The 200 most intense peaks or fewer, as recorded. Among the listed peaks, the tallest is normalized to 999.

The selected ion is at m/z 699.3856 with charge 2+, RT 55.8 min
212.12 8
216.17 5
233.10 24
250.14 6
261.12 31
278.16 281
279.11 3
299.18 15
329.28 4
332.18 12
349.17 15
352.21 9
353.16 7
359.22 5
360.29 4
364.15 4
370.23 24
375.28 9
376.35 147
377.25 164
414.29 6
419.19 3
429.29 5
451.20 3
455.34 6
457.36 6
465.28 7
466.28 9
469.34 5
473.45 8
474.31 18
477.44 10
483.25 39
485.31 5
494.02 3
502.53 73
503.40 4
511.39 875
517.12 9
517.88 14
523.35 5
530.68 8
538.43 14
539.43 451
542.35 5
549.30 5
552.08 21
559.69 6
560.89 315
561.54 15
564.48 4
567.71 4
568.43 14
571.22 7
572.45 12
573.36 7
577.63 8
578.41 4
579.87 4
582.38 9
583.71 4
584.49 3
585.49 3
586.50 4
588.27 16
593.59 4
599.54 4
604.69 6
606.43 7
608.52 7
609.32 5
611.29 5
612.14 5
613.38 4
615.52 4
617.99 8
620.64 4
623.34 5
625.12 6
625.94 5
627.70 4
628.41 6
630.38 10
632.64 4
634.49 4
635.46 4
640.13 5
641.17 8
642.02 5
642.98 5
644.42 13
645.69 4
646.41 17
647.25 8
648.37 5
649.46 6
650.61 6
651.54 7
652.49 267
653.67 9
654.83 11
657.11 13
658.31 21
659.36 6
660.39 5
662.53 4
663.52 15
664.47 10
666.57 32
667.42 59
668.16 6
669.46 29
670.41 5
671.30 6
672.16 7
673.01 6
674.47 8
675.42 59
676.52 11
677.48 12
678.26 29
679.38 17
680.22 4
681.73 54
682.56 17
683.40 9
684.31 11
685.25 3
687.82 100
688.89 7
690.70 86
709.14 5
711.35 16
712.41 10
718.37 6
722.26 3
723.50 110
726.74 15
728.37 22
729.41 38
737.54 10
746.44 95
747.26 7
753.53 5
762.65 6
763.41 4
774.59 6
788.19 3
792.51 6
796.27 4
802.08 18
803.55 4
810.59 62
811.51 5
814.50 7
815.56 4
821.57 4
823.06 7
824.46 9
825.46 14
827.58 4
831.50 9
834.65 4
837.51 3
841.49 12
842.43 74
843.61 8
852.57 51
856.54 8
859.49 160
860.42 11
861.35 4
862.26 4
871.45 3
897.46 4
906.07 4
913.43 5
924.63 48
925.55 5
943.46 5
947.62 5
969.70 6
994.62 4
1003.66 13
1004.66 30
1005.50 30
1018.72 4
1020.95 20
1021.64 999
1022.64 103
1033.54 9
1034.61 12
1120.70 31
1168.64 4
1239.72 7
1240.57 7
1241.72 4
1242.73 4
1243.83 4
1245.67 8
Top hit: YNVPNSAIYK[TMT6plex]
Reliability: 99%
Mods: a TMT 6/10/11-plex tag on K10
Formula: C62[13C]4H101N14[15N]O18
Calculated monoisotopic mass: 1396.7554 Da
Error: +0.9 ppm
Intensity explained: 72%
Cleavages seen: 8 of 9
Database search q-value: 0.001
Observed mass: 1396.757 Da
Fragment matches: 376.35 -> y1 | 539.43 -> y2 | 652.49 -> y3 | 723.50 -> y4 | 810.59 -> y5 | 924.63 -> y6 | 1021.64 -> y7 | 511.39 -> y7^2+ | 1120.70 -> y8 | 560.89 -> y8^2+ | 278.16 -> b2 | 377.25 -> b3 | 675.42 -> b6 | 746.44 -> b7 | 859.49 -> b8 | 502.53 -> y7-H2O^2+ | 552.08 -> y8-H2O^2+ | 261.12 -> b2-NH3 | 658.31 -> b6-NH3 | 728.37 -> b7-H2O | 729.41 -> b7-NH3 | 842.43 -> b8-NH3 | 690.70 -> parent-H2O^2+ | 653.67 -> y3 iso1 | 659.36 -> b6-NH3 iso1 | 676.52 -> b6 iso1 | 747.26 -> b7 iso1 | 811.51 -> y5 iso1 | 843.61 -> b8-NH3 iso1 | 860.42 -> b8 iso1 | 925.55 -> y6 iso1

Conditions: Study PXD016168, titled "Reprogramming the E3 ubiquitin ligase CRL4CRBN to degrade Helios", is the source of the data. The origin of the sample is Homo sapiens. Digestion: trypsin. Data were collected with CID fragmentation on Orbitrap Fusion Lumos. Fragments were measured at unit resolution, so match them within 0.5 m/z.